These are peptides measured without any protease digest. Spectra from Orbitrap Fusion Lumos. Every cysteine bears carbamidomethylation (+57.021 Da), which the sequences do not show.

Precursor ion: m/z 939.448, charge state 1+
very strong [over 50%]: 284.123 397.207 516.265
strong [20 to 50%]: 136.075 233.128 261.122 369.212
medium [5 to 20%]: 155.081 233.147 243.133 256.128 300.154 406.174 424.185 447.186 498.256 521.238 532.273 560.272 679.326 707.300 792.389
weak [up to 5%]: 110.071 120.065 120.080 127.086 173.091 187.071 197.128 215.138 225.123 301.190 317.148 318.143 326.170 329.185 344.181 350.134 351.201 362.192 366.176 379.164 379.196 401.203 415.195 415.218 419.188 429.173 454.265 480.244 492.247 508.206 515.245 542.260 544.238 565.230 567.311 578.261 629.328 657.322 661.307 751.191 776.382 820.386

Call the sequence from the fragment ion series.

The precursor at m/z 939.448 with charge 1+ has a neutral mass of 938.441 Da.

Beginning at water plus a proton (19.018), read the y ions from the C-terminus:
y1 120.065: +101.047 = T
y2 233.147: +113.082 = L/I
y3 362.192: +129.045 = E
y5 516.265: +154.073 = a gap that fits G + P (order open)
y6 679.326: +163.061 = Y
y7 776.382: +97.056 = P
Whole peptide (MH+) minus the last y ion: 163.07 = Y

Series: b; read from: N-terminus; start: a proton (1.007):
b2 261.122: +260.115 = a gap that fits L/I + M(+15.99), or P + Y (order open)
b3 424.185: +163.063 = Y
b4 521.238: +97.053 = P
b5 578.261: +57.023 = G
b6 707.300: +129.039 = E
b7 820.386: +113.086 = L/I
From the end of the b ladder to the whole peptide (MH+, less water): 101.05 = T

Match = YPYPGELT, mass (calc.) = 938.439 Da. Note that the steps do not separate L from I.

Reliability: very high
Marked peaks:
120.065  y1
127.086  int. PG-28
136.075  immonium Y
155.081  int. PG
187.071  int. GE
215.138  y2-18
225.123  int. EL-18
233.128  a2
233.147  y2
243.133  int. EL
261.122  b2
284.123  int. PGE
300.154  int. GEL
318.143  int. YPG
344.181  y3-18
362.192  y3
397.207  int. PGEL
401.203  y4-18
415.195  int. PYPG
424.185  b3
447.186  int. YPGE
498.256  y5-18
516.265  y5
521.238  b4
544.238  int. PYPGE
578.261  b5
657.322  int. PYPGEL
679.326  y6
707.300  b6
776.382  y7
792.389  a7
820.386  b7